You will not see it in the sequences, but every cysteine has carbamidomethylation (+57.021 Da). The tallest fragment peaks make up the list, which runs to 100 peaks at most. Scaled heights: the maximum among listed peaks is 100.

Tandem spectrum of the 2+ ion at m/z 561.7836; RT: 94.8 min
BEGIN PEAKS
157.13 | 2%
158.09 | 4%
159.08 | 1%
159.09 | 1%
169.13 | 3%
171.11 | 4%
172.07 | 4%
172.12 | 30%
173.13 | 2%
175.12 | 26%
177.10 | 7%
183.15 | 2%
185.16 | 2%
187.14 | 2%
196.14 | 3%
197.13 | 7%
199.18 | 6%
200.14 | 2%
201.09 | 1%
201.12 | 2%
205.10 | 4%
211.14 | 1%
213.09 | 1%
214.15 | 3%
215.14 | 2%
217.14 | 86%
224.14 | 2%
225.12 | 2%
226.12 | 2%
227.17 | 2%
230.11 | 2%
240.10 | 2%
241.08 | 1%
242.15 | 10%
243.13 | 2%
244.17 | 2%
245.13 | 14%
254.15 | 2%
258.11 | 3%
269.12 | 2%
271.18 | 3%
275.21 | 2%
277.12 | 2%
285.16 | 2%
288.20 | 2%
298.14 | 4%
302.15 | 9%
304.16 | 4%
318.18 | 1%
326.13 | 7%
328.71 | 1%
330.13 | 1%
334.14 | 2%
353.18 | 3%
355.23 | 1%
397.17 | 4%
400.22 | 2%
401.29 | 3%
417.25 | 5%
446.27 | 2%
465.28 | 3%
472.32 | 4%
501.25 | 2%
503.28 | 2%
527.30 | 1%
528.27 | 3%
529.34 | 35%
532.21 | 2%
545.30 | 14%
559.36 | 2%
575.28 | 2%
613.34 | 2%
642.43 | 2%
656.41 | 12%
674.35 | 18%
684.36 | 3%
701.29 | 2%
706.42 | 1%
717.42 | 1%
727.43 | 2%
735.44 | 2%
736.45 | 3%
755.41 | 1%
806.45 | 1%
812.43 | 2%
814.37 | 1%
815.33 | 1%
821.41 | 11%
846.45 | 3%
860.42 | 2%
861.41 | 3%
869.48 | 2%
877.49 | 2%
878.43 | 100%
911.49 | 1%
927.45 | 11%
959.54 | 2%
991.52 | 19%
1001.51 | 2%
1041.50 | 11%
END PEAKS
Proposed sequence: MLGFEQLER (almost certain, 99%)
Modifications: none
Precursor error: -1.1 ppm
Explained intensity: 60%
Protein: Heat shock protein, Hsp20 family (SPO0895, Q5LV07)
Protein positions: 12-20
Termini: one end was not made by the enzyme
Assignments: 158.09 is y1-NH3 | 171.11 is int. LG | 175.12 is y1 | 177.10 is int. GF-CO | 205.10 is int. GF | 214.15 is int. QL-CO | 215.14 is int. LE-CO | 217.14 is a2 | 225.12 is int. LE-H2O | 230.11 is int. EQ-CO | 240.10 is int. EQ-H2O | 242.15 is int. QL | 243.13 is int. LE | 245.13 is b2 | 258.11 is int. EQ | 277.12 is int. FE | 302.15 is b3 | 304.16 is y2 | 318.18 is int. LGF | 334.14 is int. GFE | 400.22 is y3-NH3 | 417.25 is y3 | 527.30 is y4-H2O | 528.27 is y4-NH3 | 545.30 is y4 | 674.35 is y5 | 821.41 is y6 | 860.42 is y7-H2O | 861.41 is y7-NH3 | 878.43 is y7 | 991.52 is y8

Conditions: Organisms in this study: Alteromonas macleodii and Ruegeria pomeroyi DSS-3. Sample conditions: strain: DSS-3; material: cells; medium: acetate. Protease for the digest: trypsin. Measurements were performed with Orbitrap Fusion as the instrument.